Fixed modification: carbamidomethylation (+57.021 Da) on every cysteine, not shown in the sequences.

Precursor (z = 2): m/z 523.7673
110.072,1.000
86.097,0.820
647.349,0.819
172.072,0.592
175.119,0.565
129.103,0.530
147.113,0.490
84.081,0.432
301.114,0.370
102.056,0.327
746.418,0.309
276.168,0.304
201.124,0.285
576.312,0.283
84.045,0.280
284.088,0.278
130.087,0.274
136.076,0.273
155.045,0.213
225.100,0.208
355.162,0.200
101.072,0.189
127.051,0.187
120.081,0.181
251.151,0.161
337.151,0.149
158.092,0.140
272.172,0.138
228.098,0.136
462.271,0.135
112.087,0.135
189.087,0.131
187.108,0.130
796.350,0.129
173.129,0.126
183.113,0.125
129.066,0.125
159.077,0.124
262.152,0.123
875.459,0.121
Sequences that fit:
1. GNEVANSISR	99%
Modifications: none
Chemical formula: C41H71N15O17
Matched intensity: 52%
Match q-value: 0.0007
Source protein: Protein containing ALS2cr12 (ALS2CR12) signature (pals-28, Q17468)
Precursor neutral mass: 1045.520 Da
Peak assignments: {"175.119": "y1", "262.152": "y2", "462.271": "y4", "576.312": "y5", "647.349": "y6", "746.418": "y7", "875.459": "y8", "172.072": "b2", "301.114": "b3", "158.092": "y1-NH3", "155.045": "b2-NH3", "284.088": "b3-NH3", "173.129": "internal-SI-CO", "183.113": "internal-SI-H2O", "201.124": "internal-SI", "84.045": "imm. E-H2O", "86.097": "imm. L/I", "102.056": "imm. E", "112.087": "imm. R-NH3"}

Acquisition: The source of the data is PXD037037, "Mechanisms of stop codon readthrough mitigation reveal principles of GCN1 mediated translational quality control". The study covers Caenorhabditis elegans and Homo sapiens. The peptides come from proteins digested with trypsin. Setup: Q Exactive HF, HCD.